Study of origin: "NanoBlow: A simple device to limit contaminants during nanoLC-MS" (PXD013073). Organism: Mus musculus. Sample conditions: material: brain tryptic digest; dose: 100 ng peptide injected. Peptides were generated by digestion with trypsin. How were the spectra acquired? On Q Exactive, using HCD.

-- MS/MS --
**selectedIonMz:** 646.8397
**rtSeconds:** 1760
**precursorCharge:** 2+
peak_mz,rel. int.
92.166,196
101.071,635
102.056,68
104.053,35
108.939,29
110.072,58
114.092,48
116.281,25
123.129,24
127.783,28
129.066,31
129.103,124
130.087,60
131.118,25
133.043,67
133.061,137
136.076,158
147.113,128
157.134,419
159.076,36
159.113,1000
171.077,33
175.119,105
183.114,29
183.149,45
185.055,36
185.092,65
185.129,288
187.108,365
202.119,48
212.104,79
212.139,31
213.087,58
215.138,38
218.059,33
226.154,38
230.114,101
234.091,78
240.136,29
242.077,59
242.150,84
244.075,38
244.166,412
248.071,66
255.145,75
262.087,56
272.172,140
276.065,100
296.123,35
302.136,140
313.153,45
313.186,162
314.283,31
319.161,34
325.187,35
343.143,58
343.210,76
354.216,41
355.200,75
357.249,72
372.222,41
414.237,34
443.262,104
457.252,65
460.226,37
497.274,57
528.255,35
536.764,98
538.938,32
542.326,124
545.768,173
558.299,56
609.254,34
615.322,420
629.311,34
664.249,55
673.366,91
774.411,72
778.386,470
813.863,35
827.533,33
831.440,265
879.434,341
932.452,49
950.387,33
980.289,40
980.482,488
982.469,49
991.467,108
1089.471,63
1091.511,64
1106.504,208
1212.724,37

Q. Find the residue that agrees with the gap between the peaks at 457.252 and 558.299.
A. Delta = 101.047; match: threonine (T) (residue mass 101.048).

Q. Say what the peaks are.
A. 101.071 imm(Q) | 136.076 imm(Y) | 157.134 a2 | 175.119 y1 | 185.129 b2 | 255.145 y2-NH3 | 272.172 y2 | 313.186 b3 | 343.210 y3 | 414.237 b4 | 457.252 y4 | 497.274 b5-H2O | 545.768 y10-H2O^2+ | 558.299 y5 | 615.322 y6 | 778.386 y7 | 879.434 y8 | 932.452 b9-H2O | 980.482 y9 | 1091.511 y10-NH3

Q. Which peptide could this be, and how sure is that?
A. {"ALQTTYGTNAPR": 0.99}

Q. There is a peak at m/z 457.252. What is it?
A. Ion: y4. m/z: 457.252. Corresponds to the last 4 residues (NAPR), charge 1+.

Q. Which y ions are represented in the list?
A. y1, y2, y3, y4, y5, y6, y7, y8 and y9.

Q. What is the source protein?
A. Aflatoxin B1 aldehyde reductase member 2 (Akr7a2, Q8CG76), residues 287 to 298.